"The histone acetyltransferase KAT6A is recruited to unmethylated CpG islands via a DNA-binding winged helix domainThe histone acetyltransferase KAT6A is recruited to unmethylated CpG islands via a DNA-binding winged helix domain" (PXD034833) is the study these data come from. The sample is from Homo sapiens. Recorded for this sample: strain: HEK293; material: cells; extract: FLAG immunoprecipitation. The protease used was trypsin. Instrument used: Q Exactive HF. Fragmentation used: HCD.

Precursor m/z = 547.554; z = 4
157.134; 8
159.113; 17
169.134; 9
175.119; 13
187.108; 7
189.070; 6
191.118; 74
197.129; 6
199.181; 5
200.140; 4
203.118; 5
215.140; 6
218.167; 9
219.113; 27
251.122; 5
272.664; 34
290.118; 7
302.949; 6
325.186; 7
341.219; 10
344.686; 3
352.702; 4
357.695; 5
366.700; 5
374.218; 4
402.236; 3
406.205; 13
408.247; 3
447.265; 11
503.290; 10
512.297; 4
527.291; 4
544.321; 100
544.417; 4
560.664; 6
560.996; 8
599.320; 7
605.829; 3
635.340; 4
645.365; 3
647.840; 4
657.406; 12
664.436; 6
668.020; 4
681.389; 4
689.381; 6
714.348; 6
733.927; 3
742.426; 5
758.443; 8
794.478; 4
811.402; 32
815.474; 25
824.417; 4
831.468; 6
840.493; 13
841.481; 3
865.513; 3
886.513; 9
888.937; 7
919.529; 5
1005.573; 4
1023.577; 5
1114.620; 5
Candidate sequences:
1. AFMGTPVQKLDLAGTLPGSKR (prob. 0.99)
Elemental formula: C97H163N27O28S | Calculated mass: 2186.1882 Da | Intensity explained: 61% | Bond coverage: 11 of 20 | Observed mass: 2186.187 Da | Stretches of unproven order: A1-F2, G4-T5, P6-V7, Q8-L10, D11-L12, G14-T15, G18-K20
What each peak is:
| m/z | ion |
|---|---|
| 175.12 | y(1) |
| 447.27 | y(4) |
| 544.32 | y(5) |
| 272.66 | y(5)^2 |
| 657.41 | y(6) |
| 815.47 | y(8) |
| 886.51 | y(9) |
| 1114.62 | y(11) |
| 742.43 | y(14)^2 |
| 840.49 | y(16)^2 |
| 560.66 | y(16)^3 |
| 919.53 | y(18)^2 |
| 219.11 | b(2) |
| 527.29 | y(5)-NH3 |
| 733.93 | y(14)-NH3^2 |
| 191.12 | a(2) |
| 169.13 | int PV-CO |
| 189.07 | int MG |
| 197.13 | int PV |
| 215.14 | int TL |
| 290.12 | int MGT |
| 325.19 | int PVQ |
| 681.39 | int PVQKLD |
| 561.00 | y(16)^3 isotope |
Probably co-isolated: YEKLTPVPDSFFAK (3+), giving y(5) 599.32, b(5) 635.34, y(6) 714.35, y(7) 811.40